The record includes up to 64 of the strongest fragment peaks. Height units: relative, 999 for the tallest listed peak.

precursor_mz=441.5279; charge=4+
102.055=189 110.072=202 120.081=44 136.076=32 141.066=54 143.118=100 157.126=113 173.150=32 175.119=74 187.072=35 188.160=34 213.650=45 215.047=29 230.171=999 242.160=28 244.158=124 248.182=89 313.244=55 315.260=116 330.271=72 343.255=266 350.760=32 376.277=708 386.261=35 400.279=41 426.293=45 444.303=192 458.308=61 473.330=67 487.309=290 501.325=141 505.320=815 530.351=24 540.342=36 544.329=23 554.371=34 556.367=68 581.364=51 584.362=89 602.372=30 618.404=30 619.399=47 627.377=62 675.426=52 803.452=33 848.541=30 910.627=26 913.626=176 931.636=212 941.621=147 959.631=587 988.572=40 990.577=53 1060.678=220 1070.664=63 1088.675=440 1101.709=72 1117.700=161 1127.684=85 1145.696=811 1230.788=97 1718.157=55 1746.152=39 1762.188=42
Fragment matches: 376.28 y1 +K(+229.16) | 505.32 y2 +E | 618.40 y3 +I | 675.43 y4 +G | 581.36 y6++ +K(+229.16)E | 343.26 b1 +(+229.16)-I | 444.30 b2 +T | 501.33 b3 +G | 602.37 b4 +T | 959.63 b5 +K(+229.16) | 1088.68 b6 +E | 1145.70 b7 +G | 487.31 y2-H2O | 244.16 y2-H2O++ | 426.29 b2-H2O | 584.36 b4-H2O | 941.62 b5-H2O | 1070.66 b6-H2O | 1127.68 b7-H2O | 315.26 a1 | 473.33 a3 | 931.64 a5 | 1060.68 a6 | 1117.70 a7 | 187.07 EG internal | 544.33 K(+229.16)EG internal | 102.06 E immonium | 230.17 whole tag
Candidate peptides:
1. (+229.16)-ITGTK(+229.16)EGIEK(+229.16), 99%
Mods: a TMT 6/10/11-plex tag on the N-terminus, a TMT 6/10/11-plex tag on K5 and a TMT 6/10/11-plex tag on K10; Chemical formula: C70[13C]12H142N15[15N]3O23; Mass error: +0.9 ppm; Bond coverage: 9 of 9; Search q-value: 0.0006; Organism: Homo sapiens; Measured neutral mass: 1762.082 Da

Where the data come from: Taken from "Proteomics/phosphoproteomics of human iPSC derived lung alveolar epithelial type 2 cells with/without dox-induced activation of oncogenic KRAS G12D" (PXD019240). Material from Homo sapiens was analysed. Experimental condition: strain: iPSC line with NKX2-1 GFP and SFTPC tdTomato reporters; material: iPSC-derived alveolar epithelial type 2 cells; genotype: doxycycline-inducible KRAS G12D in AAVS1; extract: whole proteome; tmt mix: doxycycline vs vehicle. Proteins were digested with trypsin. The instrument used was Q Exactive HF-X. Charge deconvolution was applied to those fragments whose charge was readable.